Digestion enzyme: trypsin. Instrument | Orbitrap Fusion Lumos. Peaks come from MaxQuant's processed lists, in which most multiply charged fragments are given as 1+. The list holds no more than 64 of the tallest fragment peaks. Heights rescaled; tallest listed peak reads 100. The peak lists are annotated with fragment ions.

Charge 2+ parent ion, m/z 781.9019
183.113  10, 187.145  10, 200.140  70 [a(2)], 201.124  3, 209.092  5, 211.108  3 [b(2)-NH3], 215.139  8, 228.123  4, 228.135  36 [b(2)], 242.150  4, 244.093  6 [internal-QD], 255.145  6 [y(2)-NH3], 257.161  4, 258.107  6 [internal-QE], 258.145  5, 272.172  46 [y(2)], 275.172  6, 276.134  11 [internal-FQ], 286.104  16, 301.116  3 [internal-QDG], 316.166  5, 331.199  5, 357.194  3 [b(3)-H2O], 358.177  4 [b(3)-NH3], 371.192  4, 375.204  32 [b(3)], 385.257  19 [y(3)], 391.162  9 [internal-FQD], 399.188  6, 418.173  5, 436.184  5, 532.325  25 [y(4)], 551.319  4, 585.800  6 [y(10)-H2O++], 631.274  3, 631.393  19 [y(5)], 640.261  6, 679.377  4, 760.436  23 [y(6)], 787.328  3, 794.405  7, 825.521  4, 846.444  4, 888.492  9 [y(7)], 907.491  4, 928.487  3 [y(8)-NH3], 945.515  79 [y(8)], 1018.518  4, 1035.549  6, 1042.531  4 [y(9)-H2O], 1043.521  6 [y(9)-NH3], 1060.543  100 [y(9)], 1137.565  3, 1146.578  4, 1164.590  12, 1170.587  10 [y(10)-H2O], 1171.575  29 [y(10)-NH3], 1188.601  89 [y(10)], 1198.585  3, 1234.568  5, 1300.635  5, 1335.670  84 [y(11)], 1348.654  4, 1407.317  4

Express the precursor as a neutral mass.
Applying (m/z − 1.00728) × 2 yields 1561.789 Da.

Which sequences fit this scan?
- NLFQDGQEVFLPR (99%)

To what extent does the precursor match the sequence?
Calculation gives m/z 781.9017, hence an error of +0.2 ppm.

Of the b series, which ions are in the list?
b2 and b3.

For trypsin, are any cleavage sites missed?
None.

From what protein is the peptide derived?
5-formyltetrahydrofolate cyclo-ligase (FAU1, P40099), residues 65 to 77.